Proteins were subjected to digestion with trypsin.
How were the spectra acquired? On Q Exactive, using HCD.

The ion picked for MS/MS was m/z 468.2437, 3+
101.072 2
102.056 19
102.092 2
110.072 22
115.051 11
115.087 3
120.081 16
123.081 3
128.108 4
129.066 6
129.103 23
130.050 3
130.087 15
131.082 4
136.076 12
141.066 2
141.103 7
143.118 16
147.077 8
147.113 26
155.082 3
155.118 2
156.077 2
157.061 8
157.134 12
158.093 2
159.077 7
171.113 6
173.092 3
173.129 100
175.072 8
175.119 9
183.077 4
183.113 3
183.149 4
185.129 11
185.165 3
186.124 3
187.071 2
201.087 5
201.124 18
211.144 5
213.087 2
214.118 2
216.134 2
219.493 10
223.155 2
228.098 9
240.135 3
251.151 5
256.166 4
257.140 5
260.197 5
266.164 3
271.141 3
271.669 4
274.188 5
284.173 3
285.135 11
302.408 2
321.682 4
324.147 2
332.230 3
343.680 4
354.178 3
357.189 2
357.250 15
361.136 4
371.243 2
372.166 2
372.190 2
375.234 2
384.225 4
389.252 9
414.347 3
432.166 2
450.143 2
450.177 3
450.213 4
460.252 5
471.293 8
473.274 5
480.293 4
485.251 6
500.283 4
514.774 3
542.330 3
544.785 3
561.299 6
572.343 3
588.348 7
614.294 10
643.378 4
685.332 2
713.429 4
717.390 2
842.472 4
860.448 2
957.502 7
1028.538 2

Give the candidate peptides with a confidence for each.
SLSSADEK[+114.0429]NPLK (confidence 99%)

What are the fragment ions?
102.056 is imm E, 129.103 is y1-H2O, 130.087 is y1-NH3, 147.113 is y1, 173.129 is a2, 183.113 is b2-H2O, 201.124 is b2, 260.197 is y2, 357.250 is y3, 361.136 is SSAD internal, 471.293 is y4, 514.774 is y8++, 713.429 is y5, 842.472 is y6, 957.502 is y7, 1028.538 is y8

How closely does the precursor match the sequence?
Since the calculated m/z is 468.2439, the error works out to -0.5 ppm.

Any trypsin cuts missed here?
No missed cleavages.

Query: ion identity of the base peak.
m/z 173.129 corresponds to a2, i.e. the first 2 residues (SL), charge 1+, minus CO.

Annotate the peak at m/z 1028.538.
That peak, m/z 1028.538, is y8: the last 8 residues (ADEKNPLK), charge 1+.